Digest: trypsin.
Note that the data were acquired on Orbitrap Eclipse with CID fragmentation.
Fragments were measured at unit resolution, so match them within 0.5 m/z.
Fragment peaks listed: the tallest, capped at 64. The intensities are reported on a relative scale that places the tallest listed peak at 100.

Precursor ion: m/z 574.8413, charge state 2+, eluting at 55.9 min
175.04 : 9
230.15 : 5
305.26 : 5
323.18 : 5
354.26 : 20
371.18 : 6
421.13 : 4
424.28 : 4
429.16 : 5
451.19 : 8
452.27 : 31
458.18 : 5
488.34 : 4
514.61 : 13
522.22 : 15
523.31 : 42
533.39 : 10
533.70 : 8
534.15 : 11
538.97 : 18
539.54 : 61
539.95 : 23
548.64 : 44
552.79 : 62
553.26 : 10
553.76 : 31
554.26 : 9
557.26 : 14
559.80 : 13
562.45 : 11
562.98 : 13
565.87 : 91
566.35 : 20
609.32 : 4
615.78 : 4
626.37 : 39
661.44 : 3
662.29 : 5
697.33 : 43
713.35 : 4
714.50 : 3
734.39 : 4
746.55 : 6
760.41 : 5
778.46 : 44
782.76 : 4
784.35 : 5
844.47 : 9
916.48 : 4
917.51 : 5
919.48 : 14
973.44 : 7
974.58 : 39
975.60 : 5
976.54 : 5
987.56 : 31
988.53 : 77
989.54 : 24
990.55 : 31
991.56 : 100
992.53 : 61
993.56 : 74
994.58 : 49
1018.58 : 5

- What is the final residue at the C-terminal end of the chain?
  R, that is, arginine.

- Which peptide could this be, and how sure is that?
  #1 (tmtpro)-FAPGTPVR (probable, 95%)

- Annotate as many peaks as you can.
  y1: 175.04
y3-NH3: 354.26
y3: 371.18
a1: 424.28
b1: 452.27
b2: 523.31
prec-H2O++: 565.87
y6-NH3: 609.32
y6: 626.37
y7: 697.33
b5-H2O: 760.41
b5: 778.46
b7: 974.58
b7 isotope: 975.60